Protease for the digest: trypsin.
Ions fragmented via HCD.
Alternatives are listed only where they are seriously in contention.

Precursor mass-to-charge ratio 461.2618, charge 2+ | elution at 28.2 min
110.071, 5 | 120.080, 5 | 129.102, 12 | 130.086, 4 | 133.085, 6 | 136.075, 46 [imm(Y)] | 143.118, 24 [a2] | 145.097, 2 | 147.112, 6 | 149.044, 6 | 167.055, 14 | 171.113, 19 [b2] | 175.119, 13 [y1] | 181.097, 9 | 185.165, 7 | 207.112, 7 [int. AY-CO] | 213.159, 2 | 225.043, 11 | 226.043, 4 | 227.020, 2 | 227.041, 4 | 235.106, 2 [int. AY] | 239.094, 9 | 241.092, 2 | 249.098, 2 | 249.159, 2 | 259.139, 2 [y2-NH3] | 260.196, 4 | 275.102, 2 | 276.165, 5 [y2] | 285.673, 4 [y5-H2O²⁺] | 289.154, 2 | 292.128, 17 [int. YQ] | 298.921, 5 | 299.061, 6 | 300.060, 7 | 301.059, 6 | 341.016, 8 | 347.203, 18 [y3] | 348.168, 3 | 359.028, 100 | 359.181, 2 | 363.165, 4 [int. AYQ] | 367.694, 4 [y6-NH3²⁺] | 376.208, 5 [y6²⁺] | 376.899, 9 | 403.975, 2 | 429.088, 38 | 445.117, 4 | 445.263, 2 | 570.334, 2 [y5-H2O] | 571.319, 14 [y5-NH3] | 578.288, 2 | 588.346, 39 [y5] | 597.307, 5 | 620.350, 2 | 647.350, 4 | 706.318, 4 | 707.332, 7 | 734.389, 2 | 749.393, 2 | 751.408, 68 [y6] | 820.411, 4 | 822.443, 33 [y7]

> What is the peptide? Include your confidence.
VAYQLATR
Probability correct: 0.99

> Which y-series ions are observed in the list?
y1, y2, y3, y5, y6 and y7.

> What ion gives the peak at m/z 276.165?
The peak at m/z 276.165 comes from y2, that is, the last 2 residues (TR), charge 1+.

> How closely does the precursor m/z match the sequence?
Theory gives m/z 461.2613; the error is then +1.2 ppm.